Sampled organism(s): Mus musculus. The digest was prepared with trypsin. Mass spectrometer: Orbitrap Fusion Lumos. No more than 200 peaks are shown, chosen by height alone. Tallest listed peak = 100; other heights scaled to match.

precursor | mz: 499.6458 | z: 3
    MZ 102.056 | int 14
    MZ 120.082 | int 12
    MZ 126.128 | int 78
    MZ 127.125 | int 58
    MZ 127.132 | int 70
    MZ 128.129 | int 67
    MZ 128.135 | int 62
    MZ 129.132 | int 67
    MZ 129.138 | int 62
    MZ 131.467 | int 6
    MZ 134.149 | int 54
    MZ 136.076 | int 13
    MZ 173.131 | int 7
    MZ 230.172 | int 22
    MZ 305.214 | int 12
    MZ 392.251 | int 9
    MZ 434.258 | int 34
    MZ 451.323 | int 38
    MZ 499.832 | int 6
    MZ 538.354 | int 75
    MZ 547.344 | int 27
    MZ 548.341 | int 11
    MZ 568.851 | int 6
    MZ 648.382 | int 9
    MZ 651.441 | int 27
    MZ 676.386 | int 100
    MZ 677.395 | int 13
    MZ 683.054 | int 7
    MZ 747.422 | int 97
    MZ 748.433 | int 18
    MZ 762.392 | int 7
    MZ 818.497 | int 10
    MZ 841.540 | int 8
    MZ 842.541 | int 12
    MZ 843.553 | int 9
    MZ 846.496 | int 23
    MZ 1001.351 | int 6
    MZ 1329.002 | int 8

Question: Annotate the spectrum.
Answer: 451.323 [y1]; 538.354 [y2]; 651.441 [y3]; 434.258 [b1]; 547.344 [b2]; 676.386 [b3]; 747.422 [b4]; 846.496 [b5]; 818.497 [a5]; 102.056 [imm E]; 305.214 [tag ion]; 126.128 [reporter]; 127.125 [reporter]; 127.132 [reporter]; 128.129 [reporter]; 128.135 [reporter]; 129.132 [reporter]; 129.138 [reporter]; 134.149 [reporter]; 677.395 [b3 isotope]; 748.433 [b4 isotope]

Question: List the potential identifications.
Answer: (tmtpro)-ELEAVLSK(tmtpro) (confidence 99%)

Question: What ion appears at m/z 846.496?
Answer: The signal at m/z 846.496 corresponds to b5, namely the first 5 residues (ELEAV), charge 1+.

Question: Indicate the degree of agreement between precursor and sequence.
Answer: Against the calculated m/z of 499.6442, the error is +3.3 ppm.

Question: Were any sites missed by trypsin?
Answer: No missed cleavages.